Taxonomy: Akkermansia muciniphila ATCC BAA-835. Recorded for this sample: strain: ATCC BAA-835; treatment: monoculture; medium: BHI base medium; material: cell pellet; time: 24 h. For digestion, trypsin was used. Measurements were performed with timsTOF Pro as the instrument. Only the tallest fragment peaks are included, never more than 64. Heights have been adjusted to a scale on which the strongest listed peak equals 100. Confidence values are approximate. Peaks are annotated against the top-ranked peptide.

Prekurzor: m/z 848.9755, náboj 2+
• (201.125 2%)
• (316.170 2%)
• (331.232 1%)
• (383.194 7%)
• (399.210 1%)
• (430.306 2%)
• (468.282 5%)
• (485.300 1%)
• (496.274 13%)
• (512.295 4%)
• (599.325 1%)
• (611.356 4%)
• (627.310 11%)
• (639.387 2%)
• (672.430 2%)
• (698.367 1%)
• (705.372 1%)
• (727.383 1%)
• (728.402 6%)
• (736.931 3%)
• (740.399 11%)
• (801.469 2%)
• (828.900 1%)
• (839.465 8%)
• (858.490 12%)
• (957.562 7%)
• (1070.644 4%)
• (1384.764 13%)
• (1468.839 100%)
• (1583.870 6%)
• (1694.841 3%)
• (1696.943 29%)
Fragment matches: y3 331.232; y4 430.306; y6 672.430; y7 801.469; y8 858.490; y9 957.562; y10 1070.644; y14 1468.839; y15 1583.870; b4 383.194; b5 496.274; b6 627.310; b7 740.399; b8 839.465; a2 201.125; a5 468.282; p 1696.943; internal-PGIMIV 611.356
Hits: {"IDPGIMIVGEELVLAK": "99%"}
Chemical formula: C77H133N17O23S
Error: -6.9 ppm
Matched intensity: 85%
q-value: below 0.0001
Measured neutral mass: 1695.936 Da